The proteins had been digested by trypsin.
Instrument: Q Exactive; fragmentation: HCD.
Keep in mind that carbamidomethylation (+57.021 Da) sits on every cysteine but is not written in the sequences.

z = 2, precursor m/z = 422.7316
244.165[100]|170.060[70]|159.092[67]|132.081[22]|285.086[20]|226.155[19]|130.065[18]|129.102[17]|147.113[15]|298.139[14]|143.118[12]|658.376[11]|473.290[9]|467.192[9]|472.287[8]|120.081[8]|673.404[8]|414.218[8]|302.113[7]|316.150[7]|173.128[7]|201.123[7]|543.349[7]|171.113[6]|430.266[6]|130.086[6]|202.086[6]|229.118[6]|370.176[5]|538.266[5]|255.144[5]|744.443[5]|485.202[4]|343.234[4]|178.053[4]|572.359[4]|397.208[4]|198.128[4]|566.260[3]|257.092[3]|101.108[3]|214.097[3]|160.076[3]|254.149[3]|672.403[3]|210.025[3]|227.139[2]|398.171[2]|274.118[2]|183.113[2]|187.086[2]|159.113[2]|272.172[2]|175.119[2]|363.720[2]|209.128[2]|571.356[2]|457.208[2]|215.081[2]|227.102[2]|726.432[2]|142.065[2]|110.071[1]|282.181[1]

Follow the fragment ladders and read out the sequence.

Taking the precursor at m/z 422.7316 with its charge of 2+, we get a neutral mass of 843.449 Da.

Stepping through the y ions from the C-terminus, beginning from water plus a proton (19.018):
y1 147.113: +128.095 = K
y2 244.165: +97.052 = P
y3 343.234: +99.069 = V
y4 430.266: +87.032 = S
y5 543.349: +113.083 = L/I
y6 658.376: +115.027 = D
Taking the last y ion from MH+ leaves 186.08 = W

The peptide matched here is WDISVPK; its mass is calculated as 843.449 Da. The ladders do not distinguish L from I.

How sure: 99%
Labelled peaks: 244.165 (y2+), 159.092 (immonium W), 226.155 (y2-H2O+), 129.102 (y1-H2O+), 147.113 (y1+), 298.139 (int. DIS-H2O), 658.376 (y6+), 414.218 (prec-NH3++), 302.113 (b2+), 316.150 (int. DIS), 543.349 (y5+), 430.266 (y4+), 130.086 (y1-NH3+), 343.234 (y3+), 101.108 (immonium K), 227.139 (y2-NH3+), 274.118 (a2+)